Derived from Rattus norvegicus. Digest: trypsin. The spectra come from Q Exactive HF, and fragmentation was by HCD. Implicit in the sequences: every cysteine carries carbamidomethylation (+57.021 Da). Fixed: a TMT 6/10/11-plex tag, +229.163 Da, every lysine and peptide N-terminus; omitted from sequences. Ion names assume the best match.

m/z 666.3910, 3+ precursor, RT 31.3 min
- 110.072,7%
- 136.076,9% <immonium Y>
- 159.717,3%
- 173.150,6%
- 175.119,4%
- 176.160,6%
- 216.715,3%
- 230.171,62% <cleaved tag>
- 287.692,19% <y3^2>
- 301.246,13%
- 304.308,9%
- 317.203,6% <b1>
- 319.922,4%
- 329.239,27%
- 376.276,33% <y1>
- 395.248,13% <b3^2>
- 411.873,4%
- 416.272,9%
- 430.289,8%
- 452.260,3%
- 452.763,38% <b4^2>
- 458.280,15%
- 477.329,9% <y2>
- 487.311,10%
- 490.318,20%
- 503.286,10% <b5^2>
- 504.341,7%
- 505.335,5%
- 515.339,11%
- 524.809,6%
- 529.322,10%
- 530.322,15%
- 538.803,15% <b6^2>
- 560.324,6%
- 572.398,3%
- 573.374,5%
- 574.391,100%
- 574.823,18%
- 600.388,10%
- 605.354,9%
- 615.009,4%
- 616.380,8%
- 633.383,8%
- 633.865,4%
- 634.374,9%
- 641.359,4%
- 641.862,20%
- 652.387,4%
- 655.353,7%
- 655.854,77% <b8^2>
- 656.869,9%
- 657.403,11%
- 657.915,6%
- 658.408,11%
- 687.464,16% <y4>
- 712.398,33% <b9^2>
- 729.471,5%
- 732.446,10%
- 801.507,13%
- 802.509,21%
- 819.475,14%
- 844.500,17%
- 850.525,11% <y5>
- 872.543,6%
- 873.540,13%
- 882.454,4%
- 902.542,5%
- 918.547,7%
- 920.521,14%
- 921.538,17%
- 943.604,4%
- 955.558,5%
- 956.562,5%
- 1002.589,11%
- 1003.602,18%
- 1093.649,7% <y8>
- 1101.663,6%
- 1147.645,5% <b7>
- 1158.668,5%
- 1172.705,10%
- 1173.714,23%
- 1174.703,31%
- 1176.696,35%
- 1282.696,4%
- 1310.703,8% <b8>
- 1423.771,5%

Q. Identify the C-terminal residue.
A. Residue: lysine (K).

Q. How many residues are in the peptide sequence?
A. Its length is 12 residues.

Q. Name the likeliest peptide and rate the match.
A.
1) SKDDTAAYLPTK 0.99

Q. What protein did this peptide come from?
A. HEAT repeat containing 5B (Heatr5b, A0ABK0LGW6), residues 109 to 120 (not unique: other genes encoding it, 1).